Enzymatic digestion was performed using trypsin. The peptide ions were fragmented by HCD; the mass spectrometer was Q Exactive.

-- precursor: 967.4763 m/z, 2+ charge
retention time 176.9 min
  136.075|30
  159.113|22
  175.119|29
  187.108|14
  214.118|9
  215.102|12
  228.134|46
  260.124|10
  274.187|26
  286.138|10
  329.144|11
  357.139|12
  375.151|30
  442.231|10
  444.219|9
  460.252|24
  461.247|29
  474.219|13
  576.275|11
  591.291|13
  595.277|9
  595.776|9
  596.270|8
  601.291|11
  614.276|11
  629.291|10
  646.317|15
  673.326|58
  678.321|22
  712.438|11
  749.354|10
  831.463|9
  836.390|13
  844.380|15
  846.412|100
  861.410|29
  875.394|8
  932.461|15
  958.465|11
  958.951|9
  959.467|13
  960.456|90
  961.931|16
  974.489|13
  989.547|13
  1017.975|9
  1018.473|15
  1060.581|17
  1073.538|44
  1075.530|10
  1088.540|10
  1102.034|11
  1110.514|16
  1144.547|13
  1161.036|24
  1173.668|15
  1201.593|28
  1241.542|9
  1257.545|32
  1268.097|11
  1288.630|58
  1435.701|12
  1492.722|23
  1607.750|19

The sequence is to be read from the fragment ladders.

The 2+ precursor ion, m/z 967.4763, has neutral mass 1932.938 Da.

y series, C-terminal residue first, counted from water plus a proton (19.018):
y1 175.119: +156.101 = R
y2 274.187: +99.068 = V
y 460.252: +186.065 = possibly W, or A + D, or E + G
y 591.291: +131.039 = M
y 678.321: +87.030 = S
y 749.354: +71.033 = A
y 846.412: +97.058 = P
y 960.456: +114.044 = N
y 1073.538: +113.082 = L/I
y 1201.593: +128.055 = Q
y 1288.630: +87.037 = S
y 1435.701: +147.071 = F
y 1492.722: +57.021 = G
y 1607.750: +115.028 = D
Remainder from the last y ion to MH+: 326.20 = residues left unassigned

b ions read from the N-terminal end; the starting point is a proton (1.007):
b2 228.134: +227.127 = possibly A + R, or L/I + N, or Q + V
b4 442.231: +214.097 = possibly D + V
b6 646.317: +204.086 = possibly F + G
b8 861.410: +215.093 = possibly N + T, or Q + S
b9 974.489: +113.079 = L/I
b10 1088.540: +114.051 = N

b 228.134 plus y 1607.750 differs from the neutral mass plus two protons by 99.07 = V

Partial sequence: <gap 227.127>VDGFSQLNPASM<gap 186.065>VR. Leu and Ile weigh the same, so both are written L.

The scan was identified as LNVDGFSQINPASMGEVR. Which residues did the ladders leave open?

Gap 227.127 -> LN (227.127)
Gap 186.065 -> GE (186.064)
Peptide mass: 1932.936 Da (calculated).

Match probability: 99%
Peak annotations: 175.119 [y_1+], 274.187 [y_2+], 460.252 [y_4+], 591.291 [y_5+], 678.321 [y_6+], 749.354 [y_7+], 846.412 [y_8+], 960.456 [y_9+], 1073.538 [y_10+], 1201.593 [y_11+], 1288.630 [y_12+], 1435.701 [y_13+], 1492.722 [y_14+], 1607.750 [y_15+], 228.134 [b_2+], 442.231 [b_4+], 646.317 [b_6+], 861.410 [b_8+], 974.489 [b_9+], 1088.540 [b_10+], 629.291 [b_6-NH3+], 844.380 [b_8-NH3+], 958.465 [precursor-H2O++], 958.951 [precursor-NH3++], 187.108 [int. VD-CO], 214.118 [int. NV], 215.102 [int. VD], 286.138 [int. GEV], 329.144 [int. NVD]